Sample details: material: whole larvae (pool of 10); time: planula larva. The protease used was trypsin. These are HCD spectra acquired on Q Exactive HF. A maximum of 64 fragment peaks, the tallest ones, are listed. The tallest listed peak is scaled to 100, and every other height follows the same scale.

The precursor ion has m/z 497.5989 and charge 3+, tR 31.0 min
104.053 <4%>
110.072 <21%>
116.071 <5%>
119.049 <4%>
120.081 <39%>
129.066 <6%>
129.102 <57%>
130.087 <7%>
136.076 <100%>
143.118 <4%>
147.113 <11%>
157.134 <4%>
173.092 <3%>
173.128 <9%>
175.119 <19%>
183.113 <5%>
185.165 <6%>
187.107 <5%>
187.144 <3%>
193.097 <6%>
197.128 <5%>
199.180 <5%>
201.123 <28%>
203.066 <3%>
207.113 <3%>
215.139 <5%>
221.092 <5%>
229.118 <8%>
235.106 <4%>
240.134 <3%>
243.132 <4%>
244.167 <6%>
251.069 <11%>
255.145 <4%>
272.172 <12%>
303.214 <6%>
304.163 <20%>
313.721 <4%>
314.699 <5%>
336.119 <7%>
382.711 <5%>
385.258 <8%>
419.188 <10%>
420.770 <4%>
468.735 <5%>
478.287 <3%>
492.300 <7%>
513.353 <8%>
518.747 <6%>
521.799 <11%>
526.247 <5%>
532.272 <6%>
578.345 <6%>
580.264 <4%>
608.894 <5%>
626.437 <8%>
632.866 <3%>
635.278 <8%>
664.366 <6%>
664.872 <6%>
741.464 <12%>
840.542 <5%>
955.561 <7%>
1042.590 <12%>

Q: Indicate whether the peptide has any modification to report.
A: Modifications to report: none.

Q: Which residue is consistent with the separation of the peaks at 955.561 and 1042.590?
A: The observed gap, 87.029, agrees with the residue mass of serine (S), 87.032.

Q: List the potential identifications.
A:
1. YGDISDVDLKIPR - 99%

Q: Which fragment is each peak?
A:
136.076 → imm(Y)
175.119 → y1
193.097 → a2
221.092 → b2
255.145 → y2-NH3
272.172 → y2
313.721 → y5 2+
336.119 → b3
385.258 → y3
420.770 → y7 2+
478.287 → y8 2+
513.353 → y4
521.799 → y9 2+
578.345 → y10 2+
626.437 → y5
664.366 → y12 2+
664.872 → y12 2+ 13C
741.464 → y6
840.542 → y7
955.561 → y8
1042.590 → y9

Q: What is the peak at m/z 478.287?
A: The m/z 478.287 peak is y8 2+, meaning the last 8 residues (DVDLKIPR), charge 2+.

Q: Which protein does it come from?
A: RRM domain-containing protein (pdam_00003692, A0A3M6UEI9, Pocillopora damicornis), residues 33 to 45; it is shared, with other genes numbering 1.

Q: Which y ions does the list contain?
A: y1, y2, y3, y4, y5, y6, y7, y8, y9, y10 and y12.

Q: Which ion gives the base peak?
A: The m/z 136.076 peak is imm(Y), meaning the immonium ion of tyrosine.